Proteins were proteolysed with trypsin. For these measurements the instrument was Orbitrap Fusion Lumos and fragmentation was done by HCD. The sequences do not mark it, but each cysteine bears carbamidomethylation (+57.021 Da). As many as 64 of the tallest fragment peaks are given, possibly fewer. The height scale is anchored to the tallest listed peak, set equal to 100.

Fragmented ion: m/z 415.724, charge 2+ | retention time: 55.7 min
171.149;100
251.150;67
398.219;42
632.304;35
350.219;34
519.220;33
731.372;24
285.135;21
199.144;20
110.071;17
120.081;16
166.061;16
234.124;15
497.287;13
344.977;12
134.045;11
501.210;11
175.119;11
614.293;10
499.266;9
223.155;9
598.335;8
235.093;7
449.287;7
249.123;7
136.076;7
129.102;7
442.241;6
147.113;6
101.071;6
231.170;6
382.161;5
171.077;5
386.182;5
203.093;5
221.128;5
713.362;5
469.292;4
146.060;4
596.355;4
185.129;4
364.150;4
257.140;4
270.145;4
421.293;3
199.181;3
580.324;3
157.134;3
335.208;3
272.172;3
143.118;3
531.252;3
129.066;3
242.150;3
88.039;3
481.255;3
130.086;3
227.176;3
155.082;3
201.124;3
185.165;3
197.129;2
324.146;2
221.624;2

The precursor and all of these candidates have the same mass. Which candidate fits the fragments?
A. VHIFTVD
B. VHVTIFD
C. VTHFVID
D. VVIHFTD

Choose D, VVIHFTD. b and y ions matched to peaks: 5 for A, 2 for B, 3 for C and 9 for D.

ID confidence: 99%
Fragment matches: y1 134.045, y2 235.093, y3 382.161, y4 519.220, y5 632.304, y6 731.372, b2 199.144, b4 449.287, b5 596.355, y3-H2O 364.150, y4-H2O 501.210, y5-H2O 614.293, y6-H2O 713.362, a2 171.149, a4 421.293, internal-FT-CO 221.128, internal-IH-CO 223.155, internal-FT 249.123, internal-IH 251.150, internal-HF-CO 257.140, internal-HF 285.135, internal-VIH 350.219, internal-HFT 386.182, internal-IHF 398.219, internal-VIHF 497.287, internal-IHFT 499.266, imm. D 88.039, imm. H 110.071, imm. F 120.081